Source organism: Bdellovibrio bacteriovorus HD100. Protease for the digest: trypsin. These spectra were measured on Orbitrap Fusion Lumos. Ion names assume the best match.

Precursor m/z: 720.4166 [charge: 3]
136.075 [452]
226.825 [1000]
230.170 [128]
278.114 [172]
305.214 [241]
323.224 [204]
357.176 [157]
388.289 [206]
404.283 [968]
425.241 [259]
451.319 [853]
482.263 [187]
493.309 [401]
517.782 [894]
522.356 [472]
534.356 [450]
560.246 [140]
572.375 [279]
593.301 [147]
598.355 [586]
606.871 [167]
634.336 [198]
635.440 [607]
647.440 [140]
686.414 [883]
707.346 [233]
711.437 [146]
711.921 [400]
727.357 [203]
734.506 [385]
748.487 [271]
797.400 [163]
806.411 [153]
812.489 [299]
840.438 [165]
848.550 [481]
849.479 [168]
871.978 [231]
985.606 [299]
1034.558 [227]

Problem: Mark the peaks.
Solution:
136.08,immonium Y
305.21,tag ion
404.28,b1
451.32,y1
534.36,y2-CH4SO
560.25,int. PANYN
572.38,b3
598.36,y2
647.44,y3-CH4SO
686.41,b4
711.44,y3
748.49,y4-CH4SO
812.49,y4
849.48,b5
1034.56,b7

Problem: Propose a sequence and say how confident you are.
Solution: (tmtpro)-VPANYNAITVTIM(ox)K(tmtpro)
Probability: 0.99

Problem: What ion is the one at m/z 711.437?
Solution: The peak at m/z 711.437 is the ion y3, which here means the last 3 residues (IMK), charge 1+.

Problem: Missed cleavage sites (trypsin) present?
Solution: None were missed.

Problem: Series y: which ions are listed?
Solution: y1, y2, y3 and y4.

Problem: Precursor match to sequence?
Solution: The theoretical value, m/z 720.4178, yields a relative error of -1.7 ppm.